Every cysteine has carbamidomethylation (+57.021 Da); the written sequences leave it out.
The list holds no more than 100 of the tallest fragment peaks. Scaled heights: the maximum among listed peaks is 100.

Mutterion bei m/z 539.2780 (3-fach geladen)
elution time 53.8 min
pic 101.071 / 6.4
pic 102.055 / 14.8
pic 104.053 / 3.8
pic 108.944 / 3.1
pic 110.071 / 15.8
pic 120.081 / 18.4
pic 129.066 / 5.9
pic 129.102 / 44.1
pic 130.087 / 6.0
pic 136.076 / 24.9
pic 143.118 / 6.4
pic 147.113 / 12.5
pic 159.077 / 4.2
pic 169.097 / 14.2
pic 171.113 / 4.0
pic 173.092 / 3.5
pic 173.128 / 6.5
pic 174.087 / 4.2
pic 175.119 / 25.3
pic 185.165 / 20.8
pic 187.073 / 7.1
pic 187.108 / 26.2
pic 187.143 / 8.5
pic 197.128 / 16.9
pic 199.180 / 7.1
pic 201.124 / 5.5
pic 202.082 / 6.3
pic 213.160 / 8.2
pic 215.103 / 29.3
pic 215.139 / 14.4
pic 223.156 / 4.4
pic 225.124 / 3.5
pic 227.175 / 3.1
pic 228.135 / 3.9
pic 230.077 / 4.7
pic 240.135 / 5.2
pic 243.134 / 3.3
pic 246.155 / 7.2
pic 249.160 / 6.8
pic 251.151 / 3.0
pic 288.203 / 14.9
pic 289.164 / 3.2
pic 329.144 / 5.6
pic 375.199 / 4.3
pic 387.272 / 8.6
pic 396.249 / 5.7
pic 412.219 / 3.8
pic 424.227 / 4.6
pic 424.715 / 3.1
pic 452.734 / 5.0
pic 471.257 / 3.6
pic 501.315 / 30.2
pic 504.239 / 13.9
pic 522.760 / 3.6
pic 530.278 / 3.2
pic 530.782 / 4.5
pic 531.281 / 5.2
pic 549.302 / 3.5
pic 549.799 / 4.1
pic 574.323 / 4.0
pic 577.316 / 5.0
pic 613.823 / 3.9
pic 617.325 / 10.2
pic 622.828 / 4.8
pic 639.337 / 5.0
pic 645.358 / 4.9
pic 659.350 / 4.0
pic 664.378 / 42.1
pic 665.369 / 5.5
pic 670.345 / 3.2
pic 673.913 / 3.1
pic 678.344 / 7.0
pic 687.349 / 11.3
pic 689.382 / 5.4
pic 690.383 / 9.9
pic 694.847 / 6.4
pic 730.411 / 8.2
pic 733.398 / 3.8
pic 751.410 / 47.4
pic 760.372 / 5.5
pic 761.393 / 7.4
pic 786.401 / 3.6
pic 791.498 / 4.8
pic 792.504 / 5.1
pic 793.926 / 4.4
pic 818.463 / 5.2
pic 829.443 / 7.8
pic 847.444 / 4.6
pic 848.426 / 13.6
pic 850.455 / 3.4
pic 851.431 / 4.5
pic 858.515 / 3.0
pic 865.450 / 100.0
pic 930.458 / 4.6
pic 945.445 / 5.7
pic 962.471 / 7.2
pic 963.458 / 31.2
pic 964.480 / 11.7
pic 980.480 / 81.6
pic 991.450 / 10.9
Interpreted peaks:
- 101.071: imm(Q)
- 102.055: a1
- 175.119: y1
- 215.139: a2
- 225.124: b2-H2O
- 243.134: b2
- 246.155: y2
- 375.199: y3
- 504.239: y4
- 549.302: y9-H2O^2+
- 549.799: y9-H2O^2+ isotope
- 613.823: y10-H2O^2+
- 617.325: y5
- 622.828: y10^2+
- 678.344: y11-H2O^2+
- 687.349: y11^2+
- 730.411: y6
Plausible peptides: {"EIEEQEKLIEEAR": "90%"}
Modifications: none
Chemical formula: C68H114N18O27
Monoisotopic mass: 1614.8101 Da
Intensity explained: 14%
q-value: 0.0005
Stretches of unproven order: E1-I2, E4-K7

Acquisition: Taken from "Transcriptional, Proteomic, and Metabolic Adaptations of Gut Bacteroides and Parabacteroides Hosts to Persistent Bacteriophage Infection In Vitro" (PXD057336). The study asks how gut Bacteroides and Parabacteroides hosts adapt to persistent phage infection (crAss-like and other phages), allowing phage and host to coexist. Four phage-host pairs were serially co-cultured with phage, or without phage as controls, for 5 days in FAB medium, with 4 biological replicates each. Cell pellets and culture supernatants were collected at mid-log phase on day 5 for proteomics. The sample was digested using trypsin. Instrument: Orbitrap Exploris 480, HCD.